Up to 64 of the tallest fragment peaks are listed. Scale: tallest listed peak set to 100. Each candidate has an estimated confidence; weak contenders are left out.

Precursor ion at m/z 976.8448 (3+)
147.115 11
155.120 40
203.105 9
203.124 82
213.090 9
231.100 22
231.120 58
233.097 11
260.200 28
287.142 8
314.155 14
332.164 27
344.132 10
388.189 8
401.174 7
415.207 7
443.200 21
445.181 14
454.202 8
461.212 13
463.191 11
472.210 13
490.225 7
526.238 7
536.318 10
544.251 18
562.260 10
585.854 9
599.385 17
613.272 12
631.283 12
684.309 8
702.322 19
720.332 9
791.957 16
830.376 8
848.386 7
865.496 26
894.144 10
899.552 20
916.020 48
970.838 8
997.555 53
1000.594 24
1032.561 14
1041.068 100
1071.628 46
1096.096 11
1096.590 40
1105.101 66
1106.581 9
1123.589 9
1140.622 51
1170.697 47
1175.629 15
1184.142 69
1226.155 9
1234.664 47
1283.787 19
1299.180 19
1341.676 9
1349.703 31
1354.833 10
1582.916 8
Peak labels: 147.12 y1 | 260.20 y2 | 599.39 y5 | 899.55 y8 | 1000.59 y9 | 1071.63 y10 | 536.32 y10++ | 1170.70 y11 | 585.85 y11++ | 1283.79 y12 | 1354.83 y13 | 1582.92 y15 | 791.96 y15++ | 865.50 y16++ | 916.02 y17++ | 997.56 y18++ | 1041.07 y19++ | 1105.10 y20++ | 1140.62 y21++ | 1184.14 y22++ | 1234.66 y23++ | 1299.18 y24++ | 1349.70 y25++ | 231.12 b2 | 332.16 b3 | 461.21 b4 | 562.26 b5 | 720.33 b7 | 848.39 b8 | 1032.56 y19-NH3++ | 1096.10 y20-H2O++ | 1096.59 y20-NH3++ | 1175.63 y22-NH3++ | 1226.16 y23-NH3++ | 314.16 b3-H2O | 443.20 b4-H2O | 544.25 b5-H2O | 631.28 b6-H2O | 702.32 b7-H2O | 830.38 b8-H2O | 203.12 a2 | 970.84 precursor-H2O+++ | 203.11 internal TE-CO | 213.09 internal TE-H2O | 231.10 internal TE | 233.10 internal MT | 388.19 internal TSAQ | 463.19 internal MTET | 526.24 internal YTFN
Match: VMTETSAQSYTFNNAIVATGSRPIEIK
Estimated probability: 99%
Mods: none
Formula: C127H206N34O43S
Precursor mass error: +14.6 ppm
Share of listed intensity explained: 88%
Backbone bonds with an ion: 20 of 26
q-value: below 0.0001
Order not fixed by the main ion series: V1-M2, G20-R22, P23-E25

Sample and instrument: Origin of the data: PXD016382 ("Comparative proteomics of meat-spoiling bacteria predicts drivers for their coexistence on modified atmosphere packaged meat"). Sample conditions: material: bacterial cells; medium: meat simulation medium; time: exponential growth phase. Digestion protease: trypsin. Which instrument and fragmentation? Q Exactive HF-X and HCD.